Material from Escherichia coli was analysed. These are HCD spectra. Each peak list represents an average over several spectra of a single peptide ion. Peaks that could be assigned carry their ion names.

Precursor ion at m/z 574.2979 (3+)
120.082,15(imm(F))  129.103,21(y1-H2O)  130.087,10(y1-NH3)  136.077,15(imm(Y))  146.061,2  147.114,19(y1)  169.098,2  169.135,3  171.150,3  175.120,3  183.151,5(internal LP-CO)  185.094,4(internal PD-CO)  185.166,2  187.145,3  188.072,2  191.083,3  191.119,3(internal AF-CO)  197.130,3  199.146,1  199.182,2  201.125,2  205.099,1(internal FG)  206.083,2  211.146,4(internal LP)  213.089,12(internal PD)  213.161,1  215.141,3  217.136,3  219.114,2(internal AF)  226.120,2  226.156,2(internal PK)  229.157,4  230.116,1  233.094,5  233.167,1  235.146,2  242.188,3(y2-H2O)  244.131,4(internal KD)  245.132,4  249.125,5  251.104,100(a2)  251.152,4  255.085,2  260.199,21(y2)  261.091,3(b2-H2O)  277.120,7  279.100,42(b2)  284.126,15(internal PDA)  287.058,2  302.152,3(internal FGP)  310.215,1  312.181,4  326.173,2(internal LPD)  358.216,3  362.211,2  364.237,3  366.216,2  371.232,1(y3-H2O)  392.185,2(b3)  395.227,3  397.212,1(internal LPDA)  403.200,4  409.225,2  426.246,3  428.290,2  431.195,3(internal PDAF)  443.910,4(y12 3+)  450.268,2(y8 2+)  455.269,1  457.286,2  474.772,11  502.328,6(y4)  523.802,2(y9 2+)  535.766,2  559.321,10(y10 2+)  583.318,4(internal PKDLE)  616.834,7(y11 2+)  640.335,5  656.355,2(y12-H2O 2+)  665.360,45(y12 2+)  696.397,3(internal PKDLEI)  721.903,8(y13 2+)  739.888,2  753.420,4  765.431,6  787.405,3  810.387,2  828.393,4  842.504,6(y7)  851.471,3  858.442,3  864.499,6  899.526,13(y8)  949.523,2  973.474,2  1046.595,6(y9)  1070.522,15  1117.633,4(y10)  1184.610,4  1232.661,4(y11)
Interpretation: DYLPDAFGPKDLEIK
Assignment confidence: 0.99
Modifications: none
Formula: C80H121N17O25
Calculated mass: 1719.8720 Da
Bond coverage: 10 of 14
Species: Escherichia coli